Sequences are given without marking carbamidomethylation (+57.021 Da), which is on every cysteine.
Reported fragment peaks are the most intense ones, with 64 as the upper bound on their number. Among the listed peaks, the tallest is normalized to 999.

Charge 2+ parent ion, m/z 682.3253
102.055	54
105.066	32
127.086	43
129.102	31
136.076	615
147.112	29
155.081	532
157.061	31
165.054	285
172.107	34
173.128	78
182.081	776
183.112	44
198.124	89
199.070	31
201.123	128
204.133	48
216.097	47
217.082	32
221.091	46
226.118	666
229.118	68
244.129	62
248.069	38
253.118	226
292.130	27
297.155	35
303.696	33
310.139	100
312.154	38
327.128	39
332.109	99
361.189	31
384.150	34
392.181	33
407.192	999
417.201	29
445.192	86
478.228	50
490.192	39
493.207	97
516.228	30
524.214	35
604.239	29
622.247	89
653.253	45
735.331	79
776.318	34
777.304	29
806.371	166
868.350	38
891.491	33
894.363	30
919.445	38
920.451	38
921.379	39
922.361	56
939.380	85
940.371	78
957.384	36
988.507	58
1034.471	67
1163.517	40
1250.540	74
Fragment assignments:
102.055 → imm. E
129.102 → y1-H2O
147.112 → y1
173.128 → a2
183.112 → b2-H2O
201.123 → b2
204.133 → y2
312.154 → b3-H2O
445.192 → b4
493.207 → y4
604.239 → y5-H2O
622.247 → y5
735.331 → y6
806.371 → y7
919.445 → y8
920.451 → y8 isotope
1034.471 → y9
1163.517 → y10
1250.540 → y11
Leading candidate: ISEDIALECEGK (0.99)
Molecular formula: C56H94N14O23S
Theoretical neutral mass: 1362.6337 Da
Bonds covered: 10 of 11
Protein match: Photosystem I reaction center subunit N, chloroplastic (PSAN, P49107)
Protein positions: 147-158
Species: Arabidopsis thaliana
Measured neutral mass: 1362.636 Da

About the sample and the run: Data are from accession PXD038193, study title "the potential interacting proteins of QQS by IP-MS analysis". The sample derives from Arabidopsis thaliana. Proteins were cut into peptides with trypsin. Recorded with HCD fragmentation (instrument: LTQ).